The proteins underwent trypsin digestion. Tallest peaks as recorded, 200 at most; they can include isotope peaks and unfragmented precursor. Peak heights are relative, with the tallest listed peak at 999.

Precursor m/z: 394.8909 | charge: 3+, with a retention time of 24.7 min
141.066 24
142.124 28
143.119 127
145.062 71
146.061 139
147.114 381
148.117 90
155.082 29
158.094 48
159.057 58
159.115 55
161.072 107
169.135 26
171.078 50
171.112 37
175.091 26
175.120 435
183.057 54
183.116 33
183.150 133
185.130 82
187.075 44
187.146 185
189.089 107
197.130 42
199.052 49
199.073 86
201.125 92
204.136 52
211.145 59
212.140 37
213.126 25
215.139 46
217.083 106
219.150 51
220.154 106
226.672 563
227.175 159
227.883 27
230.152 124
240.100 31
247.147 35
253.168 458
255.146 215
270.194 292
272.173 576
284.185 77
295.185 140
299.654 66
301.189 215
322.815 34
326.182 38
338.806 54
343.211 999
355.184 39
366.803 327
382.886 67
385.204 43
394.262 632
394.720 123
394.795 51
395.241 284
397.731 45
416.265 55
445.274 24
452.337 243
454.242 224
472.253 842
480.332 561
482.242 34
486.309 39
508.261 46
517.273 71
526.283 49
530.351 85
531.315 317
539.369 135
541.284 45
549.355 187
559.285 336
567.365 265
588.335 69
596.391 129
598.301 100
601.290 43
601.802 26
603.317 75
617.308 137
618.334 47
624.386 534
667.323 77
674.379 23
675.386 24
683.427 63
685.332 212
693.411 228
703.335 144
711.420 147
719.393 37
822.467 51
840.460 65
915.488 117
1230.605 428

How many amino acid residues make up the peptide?
A total of 11 residues.

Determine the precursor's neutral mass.
1181.651 Da, obtained as 3 × (m/z − 1.00728).

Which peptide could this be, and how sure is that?
LRPLSGSEAPR, secure

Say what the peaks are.
343.211: y3, 472.253: y4, 272.173: y2, 480.332: b4, 624.386: b6, 253.168: b2-NH3, 175.120: y1, 559.285: y5, 270.194: b2, 567.365: b5, 452.337: a4, 693.411: b7-H2O, 454.242: y4-H2O, 255.146: y2-NH3, 685.332: y7-H2O, 549.355: b5-H2O, 711.420: b7, 703.335: y7, 539.369: a5, 183.150: internal PL-CO, 596.391: a6, 189.089: internal SE-CO, 217.083: internal SE, 598.301: y6-H2O, 201.125: internal LS, 199.073: internal SE-H2O, 284.185: b5 2+, 145.062: internal SG, 299.654: y6-H2O 2+, 840.460: b8, 683.427: a7, 211.145: internal PL, 526.283: y10-H2O 2+, 158.094: y1-NH3, 326.182: y3-NH3

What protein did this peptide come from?
Apolipoprotein A-V (APOA5, Q6Q788), residues 74 to 84.

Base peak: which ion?
Identity of m/z 343.211: y3 - the last 3 residues (APR), charge 1+.

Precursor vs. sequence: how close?
From the calculated m/z, 394.8912, an error of -0.7 ppm follows.